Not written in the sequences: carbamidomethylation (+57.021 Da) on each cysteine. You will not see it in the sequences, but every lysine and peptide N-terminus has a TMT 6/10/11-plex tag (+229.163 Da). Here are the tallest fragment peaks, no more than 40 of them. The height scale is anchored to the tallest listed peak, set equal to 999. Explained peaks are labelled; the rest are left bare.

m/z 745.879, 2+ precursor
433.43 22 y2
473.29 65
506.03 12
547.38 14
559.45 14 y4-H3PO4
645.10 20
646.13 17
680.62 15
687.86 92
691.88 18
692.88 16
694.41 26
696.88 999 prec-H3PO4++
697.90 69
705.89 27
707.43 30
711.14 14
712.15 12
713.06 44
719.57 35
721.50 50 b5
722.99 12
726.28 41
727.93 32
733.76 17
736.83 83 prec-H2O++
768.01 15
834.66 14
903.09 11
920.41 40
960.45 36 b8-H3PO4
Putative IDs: {"STESSIGS[Phospho]GK": "probable, 85%"}
Monoisotopic mass: 1489.7431 Da; Bonds covered: 2 of 9; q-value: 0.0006; Protein: Adhesion G protein-coupled receptor L3 (Adgrl3, Q80TS3); Protein positions: 1215-1224; Protein's organism: Mus musculus; Order not fixed by the main ion series: S1-S5, I6-S8, G9-K10

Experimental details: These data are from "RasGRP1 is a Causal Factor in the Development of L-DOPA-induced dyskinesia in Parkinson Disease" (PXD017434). Sample from Mus musculus. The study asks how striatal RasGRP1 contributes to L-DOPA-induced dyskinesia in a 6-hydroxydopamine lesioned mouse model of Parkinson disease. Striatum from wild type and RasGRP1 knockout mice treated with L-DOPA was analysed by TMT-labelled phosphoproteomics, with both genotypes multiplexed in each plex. Recorded for this sample: material: striatum; treatment: L-DOPA; extract: phosphopeptide enrichment (Fe-NTA). Protein digestion was performed with trypsin. The peptide ions were fragmented by CID; the mass spectrometer was Orbitrap Fusion. Fragment m/z values are accurate only to about 0.5.